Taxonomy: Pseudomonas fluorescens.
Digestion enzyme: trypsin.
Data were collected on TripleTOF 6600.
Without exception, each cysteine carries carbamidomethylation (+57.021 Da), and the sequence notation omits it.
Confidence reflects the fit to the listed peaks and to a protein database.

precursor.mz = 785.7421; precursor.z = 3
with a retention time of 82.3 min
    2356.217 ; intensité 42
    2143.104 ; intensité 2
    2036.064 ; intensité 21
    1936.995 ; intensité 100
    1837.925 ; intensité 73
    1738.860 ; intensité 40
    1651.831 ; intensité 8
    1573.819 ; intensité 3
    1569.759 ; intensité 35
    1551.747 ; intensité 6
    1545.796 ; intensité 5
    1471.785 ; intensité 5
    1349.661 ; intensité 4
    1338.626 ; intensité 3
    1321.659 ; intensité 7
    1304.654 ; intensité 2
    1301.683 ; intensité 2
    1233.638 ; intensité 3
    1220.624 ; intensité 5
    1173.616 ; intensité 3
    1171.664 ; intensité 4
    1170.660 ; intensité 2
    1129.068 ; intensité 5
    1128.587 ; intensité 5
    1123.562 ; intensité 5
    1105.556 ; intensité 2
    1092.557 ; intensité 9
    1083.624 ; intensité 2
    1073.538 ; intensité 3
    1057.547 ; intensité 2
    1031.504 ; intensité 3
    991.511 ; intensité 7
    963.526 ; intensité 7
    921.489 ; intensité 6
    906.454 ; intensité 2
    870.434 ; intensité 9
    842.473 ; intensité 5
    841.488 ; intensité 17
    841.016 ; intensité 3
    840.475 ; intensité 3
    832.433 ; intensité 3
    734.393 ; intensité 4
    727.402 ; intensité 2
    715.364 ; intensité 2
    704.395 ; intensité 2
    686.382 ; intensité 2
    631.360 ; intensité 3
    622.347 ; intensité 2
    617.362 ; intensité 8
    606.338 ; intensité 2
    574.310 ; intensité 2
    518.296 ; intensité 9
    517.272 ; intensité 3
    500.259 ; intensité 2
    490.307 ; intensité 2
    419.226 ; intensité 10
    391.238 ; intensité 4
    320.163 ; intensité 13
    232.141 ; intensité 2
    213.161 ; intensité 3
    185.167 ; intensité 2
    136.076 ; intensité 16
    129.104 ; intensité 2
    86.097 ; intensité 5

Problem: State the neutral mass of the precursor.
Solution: Neutral mass = 3 × (m/z − 1.00728) = 2354.204 Da.

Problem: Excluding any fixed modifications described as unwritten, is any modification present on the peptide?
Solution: No, none to report.

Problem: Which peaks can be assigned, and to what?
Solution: 86.097 is Imm-L/I, 129.104 is a2, 136.076 is Imm-Y, 320.163 is b3, 419.226 is b4, 518.296 is b5, 617.362 is b6, 622.347 is y5, 686.382 is b7-H2O, 704.395 is b7, 906.454 is b9, 963.526 is y9, 1031.504 is b20++, 1105.556 is y10-H2O, 1123.562 is y10, 1128.587 is y21++, 1651.831 is y15, 1738.860 is y16, 1837.925 is y17, 1936.995 is y18, 2036.064 is y19

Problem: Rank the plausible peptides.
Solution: VGYVVVSSDRGLCGGLNTNLFK, firm, 99%

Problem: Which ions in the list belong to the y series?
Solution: y5, y9, y10, y15, y16, y17, y18, y19 and y21.

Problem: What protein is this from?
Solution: ATP synthase gamma chain (atpG, Q3K440), residues 76 to 97.

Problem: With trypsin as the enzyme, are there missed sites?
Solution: The count is 1, after R10.